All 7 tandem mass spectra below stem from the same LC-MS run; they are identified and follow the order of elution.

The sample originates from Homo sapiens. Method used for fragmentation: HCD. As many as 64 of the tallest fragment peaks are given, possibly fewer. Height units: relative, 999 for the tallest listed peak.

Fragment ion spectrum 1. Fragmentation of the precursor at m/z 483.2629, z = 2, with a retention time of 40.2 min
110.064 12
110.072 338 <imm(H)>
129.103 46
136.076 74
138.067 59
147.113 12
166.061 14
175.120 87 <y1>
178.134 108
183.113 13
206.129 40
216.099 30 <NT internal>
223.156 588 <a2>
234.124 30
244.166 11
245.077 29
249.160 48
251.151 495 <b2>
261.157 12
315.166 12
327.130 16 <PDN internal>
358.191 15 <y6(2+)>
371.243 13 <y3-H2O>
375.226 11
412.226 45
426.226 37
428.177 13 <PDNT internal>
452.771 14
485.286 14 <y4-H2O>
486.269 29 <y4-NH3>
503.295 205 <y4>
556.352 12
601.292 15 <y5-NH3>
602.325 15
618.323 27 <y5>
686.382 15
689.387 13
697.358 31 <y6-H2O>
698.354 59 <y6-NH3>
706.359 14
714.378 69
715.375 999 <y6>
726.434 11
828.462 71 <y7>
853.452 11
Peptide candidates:
#1 HLPDNTLR (0.99)
Monoisotopic mass: 964.5090 Da
Mass error: +2.3 ppm
Explained intensity: 80%

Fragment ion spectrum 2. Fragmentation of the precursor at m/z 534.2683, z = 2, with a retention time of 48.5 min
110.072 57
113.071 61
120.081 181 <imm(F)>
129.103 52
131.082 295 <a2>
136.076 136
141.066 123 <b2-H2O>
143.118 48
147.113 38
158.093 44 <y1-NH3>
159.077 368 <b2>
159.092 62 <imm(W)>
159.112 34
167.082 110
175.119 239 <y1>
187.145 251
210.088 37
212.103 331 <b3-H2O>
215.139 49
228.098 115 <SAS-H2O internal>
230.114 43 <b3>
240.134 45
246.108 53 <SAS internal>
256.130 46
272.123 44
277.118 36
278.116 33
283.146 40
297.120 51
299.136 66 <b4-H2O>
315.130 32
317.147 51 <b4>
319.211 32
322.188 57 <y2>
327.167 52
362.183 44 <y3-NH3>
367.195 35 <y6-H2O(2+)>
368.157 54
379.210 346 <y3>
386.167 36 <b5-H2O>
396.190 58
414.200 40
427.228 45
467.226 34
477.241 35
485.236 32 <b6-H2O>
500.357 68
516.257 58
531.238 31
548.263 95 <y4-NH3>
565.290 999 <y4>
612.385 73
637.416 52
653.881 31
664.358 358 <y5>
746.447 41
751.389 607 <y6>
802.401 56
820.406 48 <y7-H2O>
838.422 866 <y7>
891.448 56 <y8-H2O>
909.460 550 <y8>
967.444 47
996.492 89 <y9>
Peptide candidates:
#1 ASASSVWGFR (0.99)
Monoisotopic mass: 1066.5196 Da
Mass error: +2.3 ppm
Explained intensity: 76%

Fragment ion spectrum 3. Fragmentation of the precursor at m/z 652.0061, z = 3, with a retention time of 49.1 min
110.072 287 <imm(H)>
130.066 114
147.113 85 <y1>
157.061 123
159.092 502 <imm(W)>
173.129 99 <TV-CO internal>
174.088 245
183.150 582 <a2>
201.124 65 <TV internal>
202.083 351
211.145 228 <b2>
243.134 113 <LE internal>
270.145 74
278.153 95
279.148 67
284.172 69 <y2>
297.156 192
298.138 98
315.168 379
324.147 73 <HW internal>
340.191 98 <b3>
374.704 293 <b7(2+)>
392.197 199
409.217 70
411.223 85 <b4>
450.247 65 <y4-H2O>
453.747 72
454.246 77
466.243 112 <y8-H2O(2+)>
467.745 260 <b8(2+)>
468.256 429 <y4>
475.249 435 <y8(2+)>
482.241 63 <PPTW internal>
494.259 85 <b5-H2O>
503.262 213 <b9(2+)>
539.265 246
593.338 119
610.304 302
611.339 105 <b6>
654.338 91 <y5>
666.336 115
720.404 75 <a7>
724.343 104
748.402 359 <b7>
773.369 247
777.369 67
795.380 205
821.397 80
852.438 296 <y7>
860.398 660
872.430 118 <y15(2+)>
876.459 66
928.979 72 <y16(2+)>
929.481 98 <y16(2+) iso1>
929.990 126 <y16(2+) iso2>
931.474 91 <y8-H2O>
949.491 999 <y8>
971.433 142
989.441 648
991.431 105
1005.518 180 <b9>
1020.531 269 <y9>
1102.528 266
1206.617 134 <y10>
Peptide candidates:
#1 PLEATVHWAPPTWPSHK (0.99)
Monoisotopic mass: 1952.9897 Da
Mass error: +3.5 ppm
Explained intensity: 57%

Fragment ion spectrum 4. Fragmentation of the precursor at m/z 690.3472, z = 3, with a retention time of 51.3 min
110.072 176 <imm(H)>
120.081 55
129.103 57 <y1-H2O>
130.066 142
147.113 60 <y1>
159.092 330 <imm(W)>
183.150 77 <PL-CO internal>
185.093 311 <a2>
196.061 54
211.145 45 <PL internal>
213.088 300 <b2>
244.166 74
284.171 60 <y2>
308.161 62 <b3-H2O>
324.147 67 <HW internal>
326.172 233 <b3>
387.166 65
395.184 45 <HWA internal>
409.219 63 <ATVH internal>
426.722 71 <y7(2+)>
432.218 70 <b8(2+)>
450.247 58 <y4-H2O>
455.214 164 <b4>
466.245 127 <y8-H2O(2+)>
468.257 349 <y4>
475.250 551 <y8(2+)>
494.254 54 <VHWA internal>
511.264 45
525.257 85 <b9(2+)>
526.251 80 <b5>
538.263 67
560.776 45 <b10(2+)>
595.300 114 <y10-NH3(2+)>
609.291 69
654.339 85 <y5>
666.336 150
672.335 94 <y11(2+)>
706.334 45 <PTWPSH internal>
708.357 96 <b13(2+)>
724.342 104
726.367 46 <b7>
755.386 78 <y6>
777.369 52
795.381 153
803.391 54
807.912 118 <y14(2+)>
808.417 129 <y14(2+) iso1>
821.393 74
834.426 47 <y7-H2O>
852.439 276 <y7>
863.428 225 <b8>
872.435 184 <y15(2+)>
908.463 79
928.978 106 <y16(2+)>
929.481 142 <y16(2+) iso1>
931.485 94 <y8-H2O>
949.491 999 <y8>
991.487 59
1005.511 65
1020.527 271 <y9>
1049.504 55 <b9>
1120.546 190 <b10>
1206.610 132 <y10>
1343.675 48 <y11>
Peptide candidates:
#1 DPLEATVHWAPPTWPSHK (0.98)
Monoisotopic mass: 2068.0167 Da
Mass error: +1.5 ppm
Explained intensity: 84%

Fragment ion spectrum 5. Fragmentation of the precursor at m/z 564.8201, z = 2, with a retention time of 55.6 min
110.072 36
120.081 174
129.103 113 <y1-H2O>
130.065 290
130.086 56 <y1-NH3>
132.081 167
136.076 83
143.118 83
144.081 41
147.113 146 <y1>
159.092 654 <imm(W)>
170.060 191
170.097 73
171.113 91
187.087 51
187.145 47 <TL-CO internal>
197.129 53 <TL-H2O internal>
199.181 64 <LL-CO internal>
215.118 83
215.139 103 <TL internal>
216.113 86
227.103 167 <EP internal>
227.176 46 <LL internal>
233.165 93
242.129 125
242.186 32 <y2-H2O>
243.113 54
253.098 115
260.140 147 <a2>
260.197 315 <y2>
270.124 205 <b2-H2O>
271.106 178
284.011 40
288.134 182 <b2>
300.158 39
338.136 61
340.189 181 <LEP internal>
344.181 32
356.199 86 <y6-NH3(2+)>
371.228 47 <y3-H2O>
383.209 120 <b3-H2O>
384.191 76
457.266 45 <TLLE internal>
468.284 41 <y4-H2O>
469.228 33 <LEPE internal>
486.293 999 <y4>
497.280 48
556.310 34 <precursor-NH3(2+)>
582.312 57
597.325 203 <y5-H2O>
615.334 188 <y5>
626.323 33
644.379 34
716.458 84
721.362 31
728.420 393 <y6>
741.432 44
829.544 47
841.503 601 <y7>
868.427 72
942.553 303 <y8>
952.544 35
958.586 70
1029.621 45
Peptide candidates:
#1 WTLLEPELK (0.99)
Monoisotopic mass: 1127.6227 Da
Mass error: +2.6 ppm
Explained intensity: 66%

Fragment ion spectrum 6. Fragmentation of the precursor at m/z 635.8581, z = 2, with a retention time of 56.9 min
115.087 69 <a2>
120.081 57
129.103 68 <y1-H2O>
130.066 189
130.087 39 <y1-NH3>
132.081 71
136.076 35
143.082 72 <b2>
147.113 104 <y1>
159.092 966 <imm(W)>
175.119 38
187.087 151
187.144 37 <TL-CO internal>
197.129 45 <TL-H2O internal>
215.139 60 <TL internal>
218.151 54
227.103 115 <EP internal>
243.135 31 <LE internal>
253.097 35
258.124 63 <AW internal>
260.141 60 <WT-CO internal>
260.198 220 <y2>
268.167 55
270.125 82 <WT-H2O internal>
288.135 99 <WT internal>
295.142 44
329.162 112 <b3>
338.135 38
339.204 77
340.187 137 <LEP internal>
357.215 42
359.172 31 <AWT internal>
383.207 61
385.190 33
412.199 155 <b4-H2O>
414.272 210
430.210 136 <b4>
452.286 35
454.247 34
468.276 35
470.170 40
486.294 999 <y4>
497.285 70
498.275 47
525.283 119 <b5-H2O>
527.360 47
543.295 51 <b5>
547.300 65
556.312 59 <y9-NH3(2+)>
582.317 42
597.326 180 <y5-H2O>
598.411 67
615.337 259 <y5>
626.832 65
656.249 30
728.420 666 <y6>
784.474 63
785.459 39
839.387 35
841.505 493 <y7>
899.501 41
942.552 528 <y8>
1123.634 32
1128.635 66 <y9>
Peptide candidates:
#1 AAWTLLEPELK (0.99)
Monoisotopic mass: 1269.6969 Da
Mass error: +3.7 ppm
Explained intensity: 76%

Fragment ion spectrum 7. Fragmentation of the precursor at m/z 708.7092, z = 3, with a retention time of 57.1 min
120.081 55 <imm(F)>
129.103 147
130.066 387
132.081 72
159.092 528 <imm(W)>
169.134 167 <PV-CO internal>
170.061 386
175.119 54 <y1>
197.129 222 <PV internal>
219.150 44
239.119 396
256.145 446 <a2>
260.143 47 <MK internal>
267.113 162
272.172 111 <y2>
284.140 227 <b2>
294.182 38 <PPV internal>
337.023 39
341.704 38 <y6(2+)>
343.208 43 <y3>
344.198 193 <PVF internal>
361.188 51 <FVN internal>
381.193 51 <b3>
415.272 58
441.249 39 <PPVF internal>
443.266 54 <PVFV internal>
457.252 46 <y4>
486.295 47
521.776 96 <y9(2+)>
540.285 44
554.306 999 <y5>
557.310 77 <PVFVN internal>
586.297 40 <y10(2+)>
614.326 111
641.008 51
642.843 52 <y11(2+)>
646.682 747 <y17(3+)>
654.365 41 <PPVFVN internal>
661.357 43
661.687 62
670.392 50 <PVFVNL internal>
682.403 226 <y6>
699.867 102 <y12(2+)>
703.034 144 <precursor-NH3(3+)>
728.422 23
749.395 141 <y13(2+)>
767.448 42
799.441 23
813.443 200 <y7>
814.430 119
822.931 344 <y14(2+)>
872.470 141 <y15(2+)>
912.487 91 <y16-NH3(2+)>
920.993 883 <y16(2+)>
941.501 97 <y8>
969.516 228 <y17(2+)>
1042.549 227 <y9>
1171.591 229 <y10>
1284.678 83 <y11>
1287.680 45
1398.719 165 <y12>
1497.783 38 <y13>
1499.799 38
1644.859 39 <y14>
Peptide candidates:
#1 WPPVFVNLETQMKPNAPR (0.99)
Monoisotopic mass: 2123.0986 Da
Mass error: +3.4 ppm
Explained intensity: 77%